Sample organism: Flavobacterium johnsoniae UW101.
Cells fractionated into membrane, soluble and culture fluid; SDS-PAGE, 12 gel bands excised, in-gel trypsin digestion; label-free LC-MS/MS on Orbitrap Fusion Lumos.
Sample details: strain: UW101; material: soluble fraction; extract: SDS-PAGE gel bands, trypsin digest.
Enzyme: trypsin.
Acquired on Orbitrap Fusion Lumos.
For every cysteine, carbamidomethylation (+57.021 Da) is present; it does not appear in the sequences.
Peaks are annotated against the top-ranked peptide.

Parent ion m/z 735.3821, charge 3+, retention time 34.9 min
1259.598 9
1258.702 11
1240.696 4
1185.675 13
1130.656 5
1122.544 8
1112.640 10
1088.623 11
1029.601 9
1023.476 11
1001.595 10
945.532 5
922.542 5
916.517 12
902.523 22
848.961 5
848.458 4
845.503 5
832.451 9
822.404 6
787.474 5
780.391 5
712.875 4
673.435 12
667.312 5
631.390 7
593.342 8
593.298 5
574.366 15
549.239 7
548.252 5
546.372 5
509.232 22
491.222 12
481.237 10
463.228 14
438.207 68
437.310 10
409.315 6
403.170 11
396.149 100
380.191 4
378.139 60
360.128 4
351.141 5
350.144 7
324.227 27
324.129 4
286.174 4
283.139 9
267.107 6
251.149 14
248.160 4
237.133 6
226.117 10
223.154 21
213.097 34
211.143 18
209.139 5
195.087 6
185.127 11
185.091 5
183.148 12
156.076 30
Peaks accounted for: {"y(1)": 156.076, "y(2)": 213.097, "y(4)": 438.207, "y(6)": 667.312, "y(7)": 780.391, "y(9)": 1023.476, "y(10)": 1122.544, "y(11)": 1259.598, "y(15)(2+)": 848.458, "b(3)": 396.149, "b(4)": 509.232, "b(7)": 832.451, "b(8)": 945.532, "b(12)(2+)": 712.875, "y(2)-18": 195.087, "y(3)-17": 324.129, "y(5)-17": 549.239, "b(3)-18": 378.139, "b(4)-18": 491.222, "a(4)": 481.237, "int(IP-28)": 183.148, "int(HV-28)": 209.139, "int(IP)": 211.143, "int(HI-28)": 223.154, "int(QP)": 226.117, "int(HV)": 237.133, "int(HI)": 251.149, "int(EH)": 267.107, "int(PQG)": 283.139, "int(IPI)": 324.227, "int(EHI)": 380.191, "int(IPIL)": 437.310, "int(PILIH)": 574.366, "int(PILIHV)": 673.435, "y(15)(2+) iso1": 848.961}
Peptide: EEHIPILIHVNELTQPQGH
Chance of being right: 0.99
Close rivals: none in contention
Explained intensity: 72%; Source protein: 3-methyl-2-oxobutanoate dehydrogenase (2-methylpropanoyl-transferring) (Fjoh_4512, A5FBA2); Location: 275-293; Organism: Flavobacterium johnsoniae; Precursor neutral mass: 2203.124 Da; Residues whose order the peaks leave open: E1-H3, P5-L7, N11-E12, T14-Q15, P16-Q17